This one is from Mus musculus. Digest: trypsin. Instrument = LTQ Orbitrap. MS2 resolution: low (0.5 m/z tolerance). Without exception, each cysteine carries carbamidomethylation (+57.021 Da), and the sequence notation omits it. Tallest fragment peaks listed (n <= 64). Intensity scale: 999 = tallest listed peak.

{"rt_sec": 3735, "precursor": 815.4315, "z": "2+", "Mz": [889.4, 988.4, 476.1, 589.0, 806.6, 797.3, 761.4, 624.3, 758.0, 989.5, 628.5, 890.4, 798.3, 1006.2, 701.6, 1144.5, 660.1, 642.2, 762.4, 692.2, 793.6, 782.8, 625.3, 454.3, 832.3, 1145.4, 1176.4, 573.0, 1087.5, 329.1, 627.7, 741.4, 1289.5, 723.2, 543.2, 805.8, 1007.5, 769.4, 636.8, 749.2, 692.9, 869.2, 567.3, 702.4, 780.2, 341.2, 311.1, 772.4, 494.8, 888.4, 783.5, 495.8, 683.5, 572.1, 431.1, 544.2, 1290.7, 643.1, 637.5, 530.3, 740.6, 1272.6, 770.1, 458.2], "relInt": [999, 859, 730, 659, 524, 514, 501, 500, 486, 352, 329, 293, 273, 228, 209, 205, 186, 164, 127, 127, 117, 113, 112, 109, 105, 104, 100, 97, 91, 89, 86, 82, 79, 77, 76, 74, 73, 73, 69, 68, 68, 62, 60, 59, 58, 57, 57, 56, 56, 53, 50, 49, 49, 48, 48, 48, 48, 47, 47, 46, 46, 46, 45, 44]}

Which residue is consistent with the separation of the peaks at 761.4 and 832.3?
Difference 70.9, in line with alanine (A) (residue mass 71.0).

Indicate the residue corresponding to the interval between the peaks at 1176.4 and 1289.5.
Measured gap 113.1 versus residue mass 113.1: a match to leucine or isoleucine (L/I).

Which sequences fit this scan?
DLEQGVVGAHGLLCR[Label:13C(6)] (confidence 99%)

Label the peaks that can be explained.
454.3 [y3+] | 567.3 [y4+] | 624.3 [y5+] | 761.4 [y6+] | 832.3 [y7+] | 889.4 [y8+] | 988.4 [y9+] | 1087.5 [y10+] | 1144.5 [y11+] | 573.0 [y11++] | 701.6 [y13++] | 758.0 [y14++] | 543.2 [b5+] | 642.2 [b6+] | 741.4 [b7+] | 798.3 [b8+] | 869.2 [b9+] | 1176.4 [b12+] | 589.0 [b12++] | 1289.5 [b13+] | 692.2 [y13-H2O++] | 723.2 [b7-H2O+] | 780.2 [b8-H2O+] | 458.2 [a4+] | 806.6 [precursor-H2O++] | 625.3 [y5+ 13C] | 643.1 [b6+ 13C] | 762.4 [y6+ 13C] | 890.4 [y8+ 13C] | 989.5 [y9+ 13C] | 1145.4 [y11+ 13C] | 1290.7 [b13+ 13C]

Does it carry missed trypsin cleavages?
None.

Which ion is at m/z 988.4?
Ion y9+ is the peak at m/z 988.4: the last 9 residues (VGAHGLLCR), charge 1+.

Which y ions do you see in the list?
y3, y4, y5, y6, y7, y8, y9, y10, y11, y13 and y14.

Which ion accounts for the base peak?
m/z 889.4 corresponds to y8+, i.e. the last 8 residues (GAHGLLCR), charge 1+.